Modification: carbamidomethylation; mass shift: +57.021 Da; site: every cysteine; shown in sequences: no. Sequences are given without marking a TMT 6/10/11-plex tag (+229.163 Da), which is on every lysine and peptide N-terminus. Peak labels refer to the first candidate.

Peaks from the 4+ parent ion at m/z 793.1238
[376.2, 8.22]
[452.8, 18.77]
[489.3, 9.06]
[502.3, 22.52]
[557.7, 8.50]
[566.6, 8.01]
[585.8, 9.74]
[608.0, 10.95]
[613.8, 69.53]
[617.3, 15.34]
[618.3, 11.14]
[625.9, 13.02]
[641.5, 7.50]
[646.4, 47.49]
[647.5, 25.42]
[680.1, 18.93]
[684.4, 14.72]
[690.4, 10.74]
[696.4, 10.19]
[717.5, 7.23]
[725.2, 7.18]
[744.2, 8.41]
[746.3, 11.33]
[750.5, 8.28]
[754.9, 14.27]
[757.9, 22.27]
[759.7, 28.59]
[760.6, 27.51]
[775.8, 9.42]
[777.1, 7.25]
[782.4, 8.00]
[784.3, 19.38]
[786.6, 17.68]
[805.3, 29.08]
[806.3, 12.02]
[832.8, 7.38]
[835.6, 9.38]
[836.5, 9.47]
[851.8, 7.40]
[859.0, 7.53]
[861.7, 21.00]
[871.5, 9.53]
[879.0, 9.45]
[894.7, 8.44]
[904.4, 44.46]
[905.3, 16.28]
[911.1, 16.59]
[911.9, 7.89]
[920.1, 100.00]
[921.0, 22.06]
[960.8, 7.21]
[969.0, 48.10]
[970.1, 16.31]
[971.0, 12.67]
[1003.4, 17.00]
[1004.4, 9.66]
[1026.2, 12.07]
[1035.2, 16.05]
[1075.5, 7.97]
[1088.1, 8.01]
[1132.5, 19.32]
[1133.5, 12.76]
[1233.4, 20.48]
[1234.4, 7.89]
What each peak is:
376.2,y_1
489.3,y_2
613.8,y_13+++ or y_14-H3PO4+++
618.3,y_3
625.9,y_8++
646.4,y_14+++
690.4,b_4 or y_16-H3PO4+++
746.3,y_4
805.3,b_5
806.3,b_5 isotope
835.6,y_11++
871.5,y_13-H3PO4++
904.4,b_6
905.3,b_6 isotope
920.1,y_14-H3PO4++ or y_13++
969.0,y_14++
1003.4,b_7
1004.4,b_7 isotope
1035.2,y_16-H3PO4++
1132.5,b_8
1233.4,b_9
1234.4,b_9 isotope
Proposed sequence: DSEEDVVETPAVS[Phospho]HDEHTHQEIK
Match probability: 85%
Alternatives: DSEEDVVETPAVSHDEHT[Phospho]HQEIK, 15%
Elemental formula: C125[13C]8H208N33[15N]2O52P | Precursor error: +0.2 ppm | Explained intensity: 50% | Bond coverage: 11 of 22 | Source protein: Lipoamide acyltransferase component of branched-chain alpha-keto acid dehydrogenase complex, mitochondrial (DBT, P11182) | Residues: 145-167 | Species: Homo sapiens | Order not fixed by the main ion series: D1-D5, P10-V12, S13-D15, E16-H19

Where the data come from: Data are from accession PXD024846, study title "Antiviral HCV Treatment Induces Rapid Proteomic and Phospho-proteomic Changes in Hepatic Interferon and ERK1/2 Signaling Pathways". Source species: Homo sapiens. The measurements were made on Orbitrap Fusion. The fragment scans are low resolution (about ±0.5 m/z).